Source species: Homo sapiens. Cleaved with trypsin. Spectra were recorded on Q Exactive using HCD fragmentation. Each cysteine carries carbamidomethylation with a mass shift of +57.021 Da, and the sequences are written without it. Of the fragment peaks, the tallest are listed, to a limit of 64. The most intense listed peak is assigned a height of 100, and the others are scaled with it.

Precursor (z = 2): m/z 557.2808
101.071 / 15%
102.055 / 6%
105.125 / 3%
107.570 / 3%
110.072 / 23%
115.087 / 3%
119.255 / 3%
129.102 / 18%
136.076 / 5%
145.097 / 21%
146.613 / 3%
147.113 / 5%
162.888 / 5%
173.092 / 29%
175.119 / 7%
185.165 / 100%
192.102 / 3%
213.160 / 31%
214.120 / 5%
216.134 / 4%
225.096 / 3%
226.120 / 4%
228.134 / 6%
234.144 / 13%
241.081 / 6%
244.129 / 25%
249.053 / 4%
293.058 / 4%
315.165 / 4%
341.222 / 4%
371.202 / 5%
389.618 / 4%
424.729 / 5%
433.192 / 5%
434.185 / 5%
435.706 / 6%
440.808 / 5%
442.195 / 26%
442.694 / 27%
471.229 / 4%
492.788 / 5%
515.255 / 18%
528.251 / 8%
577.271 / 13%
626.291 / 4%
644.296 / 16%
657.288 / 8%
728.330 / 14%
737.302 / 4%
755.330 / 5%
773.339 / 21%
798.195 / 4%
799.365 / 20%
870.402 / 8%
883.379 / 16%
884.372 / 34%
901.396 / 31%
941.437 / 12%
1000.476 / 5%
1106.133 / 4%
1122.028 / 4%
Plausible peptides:
* LVQEQ(+0.98)GSHSK (confidence 0.99)
Modified residues: deamidation on Q5; Formula: C46H76N14O18; Calculated mass: 1112.5462 Da; Mass error: +0.8 ppm; Share of listed intensity explained: 61%; Protein match: Myosin-10 (MYH10, P35580); Residues: 553-562; Protein's organism: Homo sapiens; Observed mass: 1112.547 Da
Matched peaks: {"a2": 185.17, "y8-NH3": 884.37, "b2": 213.16, "y8": 901.40, "y8-NH3(2+)": 442.69, "y8-H2O(2+)": 442.20, "imm(H)": 110.07, "y7": 773.34, "y5": 515.26, "y1-H2O": 129.10, "y6": 644.30, "y8-H2O": 883.38, "imm(Q)": 101.07, "y2": 234.14, "imm(E)": 102.06, "VQ internal": 228.13, "y7-H2O": 755.33, "y1": 147.11, "y3": 371.20, "y9": 1000.48, "y6-H2O": 626.29, "y2-H2O": 216.13, "b3": 341.22, "SH internal": 225.10}